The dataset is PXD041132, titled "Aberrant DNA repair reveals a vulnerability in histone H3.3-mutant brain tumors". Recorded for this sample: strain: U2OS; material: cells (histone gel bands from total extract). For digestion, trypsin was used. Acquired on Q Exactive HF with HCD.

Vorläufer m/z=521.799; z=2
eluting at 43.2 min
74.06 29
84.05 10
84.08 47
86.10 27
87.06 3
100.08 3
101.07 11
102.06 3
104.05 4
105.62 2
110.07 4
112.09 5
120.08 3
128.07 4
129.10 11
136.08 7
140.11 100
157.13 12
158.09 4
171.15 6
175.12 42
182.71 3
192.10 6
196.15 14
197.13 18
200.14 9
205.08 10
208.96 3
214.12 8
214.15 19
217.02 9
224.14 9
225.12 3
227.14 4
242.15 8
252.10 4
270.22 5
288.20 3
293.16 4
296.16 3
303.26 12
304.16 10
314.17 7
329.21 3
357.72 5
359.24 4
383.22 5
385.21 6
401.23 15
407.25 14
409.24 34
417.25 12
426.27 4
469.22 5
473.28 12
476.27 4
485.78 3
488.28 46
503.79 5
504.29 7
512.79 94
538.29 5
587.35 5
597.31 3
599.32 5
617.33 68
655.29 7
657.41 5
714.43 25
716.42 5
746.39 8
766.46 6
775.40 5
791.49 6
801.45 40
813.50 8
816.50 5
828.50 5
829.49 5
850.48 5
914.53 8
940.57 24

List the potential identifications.
QLK(prop)EALER
Certainty: 90%

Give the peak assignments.
84.05 (E-H2O immonium), 86.10 (L/I immonium), 101.07 (a1), 102.06 (E immonium), 112.09 (R-NH3 immonium), 158.09 (y1-NH3), 175.12 (y1), 214.15 (a2), 224.14 (b2-H2O), 225.12 (b2-NH3), 242.15 (b2), 296.16 (int K(prop)E-H2O), 304.16 (y2), 314.17 (int K(prop)E), 385.21 (int K(prop)EA), 401.23 (y6++), 409.24 (b3-NH3), 417.25 (y3), 426.27 (b3), 488.28 (y4), 512.79 (precursor-H2O++), 538.29 (b4-NH3), 599.32 (y5-H2O), 617.33 (y5), 801.45 (y6), 850.48 (b7-H2O), 914.53 (y7)

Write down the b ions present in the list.
b2 and b3.

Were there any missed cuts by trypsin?
No, none.